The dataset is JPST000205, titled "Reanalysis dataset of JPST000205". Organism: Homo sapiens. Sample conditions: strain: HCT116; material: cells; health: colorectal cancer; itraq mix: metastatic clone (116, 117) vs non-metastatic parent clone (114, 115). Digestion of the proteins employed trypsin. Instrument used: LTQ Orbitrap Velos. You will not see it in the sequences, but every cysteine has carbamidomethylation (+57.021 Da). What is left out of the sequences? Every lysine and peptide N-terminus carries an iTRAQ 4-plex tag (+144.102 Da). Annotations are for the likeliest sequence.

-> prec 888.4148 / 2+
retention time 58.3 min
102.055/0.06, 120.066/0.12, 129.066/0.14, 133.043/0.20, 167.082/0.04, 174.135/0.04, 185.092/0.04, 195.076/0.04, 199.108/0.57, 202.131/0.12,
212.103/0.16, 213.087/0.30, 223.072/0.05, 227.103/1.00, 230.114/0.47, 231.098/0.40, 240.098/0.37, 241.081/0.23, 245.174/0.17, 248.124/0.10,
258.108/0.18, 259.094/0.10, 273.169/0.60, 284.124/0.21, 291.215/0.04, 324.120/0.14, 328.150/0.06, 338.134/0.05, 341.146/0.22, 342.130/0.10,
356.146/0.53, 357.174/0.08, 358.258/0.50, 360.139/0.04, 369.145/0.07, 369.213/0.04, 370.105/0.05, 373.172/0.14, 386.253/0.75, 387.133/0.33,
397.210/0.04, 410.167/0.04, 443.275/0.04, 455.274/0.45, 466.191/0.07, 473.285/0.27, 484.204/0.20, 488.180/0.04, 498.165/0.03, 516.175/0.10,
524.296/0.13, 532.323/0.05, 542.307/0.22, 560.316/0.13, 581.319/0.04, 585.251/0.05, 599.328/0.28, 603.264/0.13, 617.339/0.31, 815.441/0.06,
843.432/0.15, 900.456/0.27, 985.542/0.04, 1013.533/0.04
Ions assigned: 227.103 is PE internal, 386.253 is b3, 273.169 is b2, 199.108 is PE-CO internal, 356.146 is PEE internal, 358.258 is a3, 230.114 is y2-H2O, 455.274 is b4-H2O, 231.098 is y2-NH3, 240.098 is EQ-H2O internal, 387.133 is CPE internal, 617.339 is b6, 599.328 is b6-H2O, 473.285 is b4, 900.456 is b9, 241.081 is EE-H2O internal, 542.307 is b5-H2O, 341.146 is GPEG internal, 284.124 is GPE internal, 484.204 is PEEQ internal, 133.043 is immonium C(cam), 258.108 is EQ internal, 245.174 is a2, 843.432 is b8, 560.316 is b5, 603.264 is y5, 202.131 is b1, 120.066 is y1, 516.175 is CPEE internal, 259.094 is EE internal, 248.124 is y2, 815.441 is a8, 102.055 is y1-H2O, 338.134 is PEE-H2O internal, 532.323 is a5, 585.251 is y5-H2O, 360.139 is y3-NH3, 397.210 is PEGL internal, 174.135 is a1, 985.542 is a10, 1013.533 is b10
Best candidate: GALSSGPEGLCPEEQT 0.99
Formula: C70[13C]3H118N19[15N]O29S; Precursor error: -0.8 ppm; Share of listed intensity explained: 84%; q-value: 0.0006; Organism: Homo sapiens; Observed mass: 1774.815 Da